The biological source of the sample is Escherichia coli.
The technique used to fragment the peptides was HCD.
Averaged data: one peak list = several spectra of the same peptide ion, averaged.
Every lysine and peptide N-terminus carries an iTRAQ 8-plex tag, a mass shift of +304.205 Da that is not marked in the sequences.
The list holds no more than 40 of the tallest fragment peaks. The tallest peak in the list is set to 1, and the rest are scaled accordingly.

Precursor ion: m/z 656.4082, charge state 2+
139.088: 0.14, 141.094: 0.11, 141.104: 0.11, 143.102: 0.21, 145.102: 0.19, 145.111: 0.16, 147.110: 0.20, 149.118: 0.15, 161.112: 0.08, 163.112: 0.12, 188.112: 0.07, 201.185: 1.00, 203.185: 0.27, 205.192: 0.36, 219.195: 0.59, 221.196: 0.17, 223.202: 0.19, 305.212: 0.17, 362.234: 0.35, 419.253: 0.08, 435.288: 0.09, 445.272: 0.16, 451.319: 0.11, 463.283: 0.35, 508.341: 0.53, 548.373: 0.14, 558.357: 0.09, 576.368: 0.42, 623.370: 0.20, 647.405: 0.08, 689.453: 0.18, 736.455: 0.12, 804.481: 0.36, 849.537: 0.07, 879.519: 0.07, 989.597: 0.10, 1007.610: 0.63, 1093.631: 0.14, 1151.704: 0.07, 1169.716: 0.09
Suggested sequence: GTLIDGK - 0.99
Modified residues: only the fixed ones; Molecular formula: C44[13C]14H102N14[15N]2O17; Calculated monoisotopic mass: 1310.8019 Da; Bond coverage: 6 of 6; Source protein: FKBP-type peptidyl-prolyl cis-trans isomerase FkpA (fkpA, P45523); Protein positions: 173-179; Order not fixed by the main ion series: none
Matched peaks: 451.319 y(1)+ | 508.341 y(2)+ | 623.370 y(3)+ | 736.455 y(4)+ | 849.537 y(5)+ | 362.234 b(1)+ | 463.283 b(2)+ | 576.368 b(3)+ | 689.453 b(4)+ | 804.481 b(5)+ | 445.272 b(2)-H2O+ | 558.357 b(3)-H2O+ | 435.288 a(2)+ | 548.373 a(3)+ | 647.405 precursor-H2O++ | 305.212 whole tag